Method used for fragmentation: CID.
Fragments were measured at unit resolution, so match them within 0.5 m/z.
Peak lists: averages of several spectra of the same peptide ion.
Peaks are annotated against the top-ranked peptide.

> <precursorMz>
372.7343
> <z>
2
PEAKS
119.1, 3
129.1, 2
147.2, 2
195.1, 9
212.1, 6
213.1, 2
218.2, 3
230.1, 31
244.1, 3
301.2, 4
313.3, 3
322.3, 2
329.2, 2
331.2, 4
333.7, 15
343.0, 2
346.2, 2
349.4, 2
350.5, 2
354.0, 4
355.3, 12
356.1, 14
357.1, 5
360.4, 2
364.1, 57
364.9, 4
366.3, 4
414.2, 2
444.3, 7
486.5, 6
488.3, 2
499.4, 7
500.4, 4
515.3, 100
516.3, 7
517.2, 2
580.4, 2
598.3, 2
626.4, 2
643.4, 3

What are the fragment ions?
y1 = 147.2, y2 = 218.2, y3 = 331.2, y4 = 444.3, y5 = 515.3, y6 = 643.4, y6++ = 322.3, b2 = 230.1, b3 = 301.2, b4 = 414.2, b6 = 598.3, y1-H2O = 129.1, y3-H2O = 313.3, y6-NH3 = 626.4, b2-H2O = 212.1, parent-H2O++ = 364.1, y5 13C = 516.3

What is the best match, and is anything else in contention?
TQALLAK [firm, 99%]

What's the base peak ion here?
m/z: 515.3 | Ion: y5 | Description: the last 5 residues (ALLAK), charge 1+